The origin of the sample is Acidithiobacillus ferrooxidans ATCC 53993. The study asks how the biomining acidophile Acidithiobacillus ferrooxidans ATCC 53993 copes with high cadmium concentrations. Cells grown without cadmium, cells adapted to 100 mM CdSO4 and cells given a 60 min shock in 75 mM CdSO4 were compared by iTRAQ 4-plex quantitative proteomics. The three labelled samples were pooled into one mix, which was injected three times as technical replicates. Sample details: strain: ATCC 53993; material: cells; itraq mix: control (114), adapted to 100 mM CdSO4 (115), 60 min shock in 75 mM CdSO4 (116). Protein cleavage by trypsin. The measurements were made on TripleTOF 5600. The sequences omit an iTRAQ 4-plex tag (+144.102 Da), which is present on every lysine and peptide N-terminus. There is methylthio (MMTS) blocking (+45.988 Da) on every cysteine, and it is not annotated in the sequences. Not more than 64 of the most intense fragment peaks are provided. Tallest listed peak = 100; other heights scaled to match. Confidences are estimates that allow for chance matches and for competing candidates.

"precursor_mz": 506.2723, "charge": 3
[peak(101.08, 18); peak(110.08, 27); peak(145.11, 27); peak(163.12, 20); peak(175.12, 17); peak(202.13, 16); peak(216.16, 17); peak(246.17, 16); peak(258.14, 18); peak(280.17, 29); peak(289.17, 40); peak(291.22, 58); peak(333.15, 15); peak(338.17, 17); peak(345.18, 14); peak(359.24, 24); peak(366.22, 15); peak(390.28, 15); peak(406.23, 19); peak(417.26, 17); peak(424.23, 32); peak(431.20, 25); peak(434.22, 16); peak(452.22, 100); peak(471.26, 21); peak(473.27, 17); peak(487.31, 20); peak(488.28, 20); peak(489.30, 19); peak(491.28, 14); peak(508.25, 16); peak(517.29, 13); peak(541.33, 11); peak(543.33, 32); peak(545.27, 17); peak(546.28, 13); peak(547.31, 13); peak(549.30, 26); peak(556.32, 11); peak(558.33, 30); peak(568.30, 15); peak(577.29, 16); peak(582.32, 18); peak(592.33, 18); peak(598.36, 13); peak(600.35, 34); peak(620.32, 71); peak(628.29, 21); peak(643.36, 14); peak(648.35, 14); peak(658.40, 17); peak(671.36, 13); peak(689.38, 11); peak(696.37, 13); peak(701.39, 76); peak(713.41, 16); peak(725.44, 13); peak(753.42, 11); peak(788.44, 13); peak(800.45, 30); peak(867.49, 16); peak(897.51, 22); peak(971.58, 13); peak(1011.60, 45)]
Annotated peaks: y1 +R at 175.12 | y5 at 543.33 | y6 +G at 600.35 | y7 +T at 701.39 | y8 +V at 800.45 | y9 +P at 897.51 | b1 +G at 202.13 | b3 +SY at 452.22 | b5 +PA at 620.32 | y6-H2O at 582.32 | b3-H2O at 434.22 | a3 at 424.23 | int. VTG at 258.14 | whole tag at 145.11
Match: GSYPAPVTGPVTAR
ID confidence: confident
PTMs: only the fixed ones
Elemental formula: C65[13C]3H109N18[15N]O20
Precursor mass error: -14.3 ppm
Cleavages seen: 8 of 13
Organism: Acidithiobacillus ferrooxidans
Measured neutral mass: 1515.795 Da
Stretches of unproven order: S2-Y3, P4-A5, P10-A13